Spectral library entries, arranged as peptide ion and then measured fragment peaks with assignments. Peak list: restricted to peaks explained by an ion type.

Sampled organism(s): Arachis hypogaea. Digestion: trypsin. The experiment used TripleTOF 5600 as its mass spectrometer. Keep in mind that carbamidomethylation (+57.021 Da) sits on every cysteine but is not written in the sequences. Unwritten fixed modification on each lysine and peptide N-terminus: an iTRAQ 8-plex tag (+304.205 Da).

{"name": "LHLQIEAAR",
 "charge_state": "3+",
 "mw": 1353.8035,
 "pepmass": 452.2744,
 "ms2": [[418.294,100,"b1"],[110.073,98,"Imm-H"],[305.210,41,"tag ion"],[559.323,35,"y5"],[555.354,28,"b2"],[800.462,27,"y7"],[687.386,25,"y6"],[278.182,24,"b2++"],[317.190,21,"y3"],[390.300,19,"a1"],[242.150,17,"internal LQ"],[446.237,16,"y4"],[243.133,14,"internal IE"],[670.359,14,"y6-NH3"],[796.500,12,"b4"],[429.208,11,"y4-NH3"],[668.439,11,"b3"]]}
Confidence: 90%